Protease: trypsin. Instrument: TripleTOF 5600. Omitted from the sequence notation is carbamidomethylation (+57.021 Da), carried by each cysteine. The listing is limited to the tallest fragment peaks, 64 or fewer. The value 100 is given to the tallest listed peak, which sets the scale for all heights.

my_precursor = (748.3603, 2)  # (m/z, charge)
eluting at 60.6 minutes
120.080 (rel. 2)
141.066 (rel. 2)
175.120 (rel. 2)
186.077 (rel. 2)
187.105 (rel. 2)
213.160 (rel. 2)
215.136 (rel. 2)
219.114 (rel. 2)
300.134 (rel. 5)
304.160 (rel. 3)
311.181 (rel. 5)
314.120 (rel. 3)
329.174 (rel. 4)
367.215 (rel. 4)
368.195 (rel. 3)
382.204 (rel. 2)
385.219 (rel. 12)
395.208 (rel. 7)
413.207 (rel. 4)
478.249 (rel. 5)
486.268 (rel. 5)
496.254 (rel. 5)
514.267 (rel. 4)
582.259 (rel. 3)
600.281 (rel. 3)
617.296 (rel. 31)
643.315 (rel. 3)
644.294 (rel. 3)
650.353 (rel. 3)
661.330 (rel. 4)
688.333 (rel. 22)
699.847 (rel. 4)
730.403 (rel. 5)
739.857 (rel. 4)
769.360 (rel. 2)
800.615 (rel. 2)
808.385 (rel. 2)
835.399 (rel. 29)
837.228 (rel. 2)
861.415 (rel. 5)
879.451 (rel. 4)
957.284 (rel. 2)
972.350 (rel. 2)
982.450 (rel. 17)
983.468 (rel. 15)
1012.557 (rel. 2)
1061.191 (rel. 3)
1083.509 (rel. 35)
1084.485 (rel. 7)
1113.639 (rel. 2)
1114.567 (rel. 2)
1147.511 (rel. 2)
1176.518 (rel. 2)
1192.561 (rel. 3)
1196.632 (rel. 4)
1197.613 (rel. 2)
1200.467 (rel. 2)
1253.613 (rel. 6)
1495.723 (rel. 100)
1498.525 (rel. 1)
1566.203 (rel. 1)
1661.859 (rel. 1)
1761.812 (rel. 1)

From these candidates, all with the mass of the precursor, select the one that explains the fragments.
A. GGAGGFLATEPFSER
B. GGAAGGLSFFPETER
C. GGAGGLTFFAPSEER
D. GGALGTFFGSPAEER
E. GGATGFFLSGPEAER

Answer: C
Matches (b and y ions) = 6 for A, 3 for B, 15 for C, 5 for D and 3 for E.

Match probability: 0.99
Annotation: Imm-F 120.080 | y1 175.120 | FA internal 219.114 | b5 300.134 | y2 304.160 | a6 385.219 | b6-H2O 395.208 | b6 413.207 | a7 486.268 | b7-H2O 496.254 | b7 514.267 | y5 617.296 | b8-H2O 643.315 | b8 661.330 | y6 688.333 | precursor-NH3 2+ 739.857 | b9 808.385 | y7 835.399 | b10-H2O 861.415 | b10 879.451 | y8 982.450 | y9 1083.509 | b13 1192.561 | y11 1253.613 | precursor 1495.723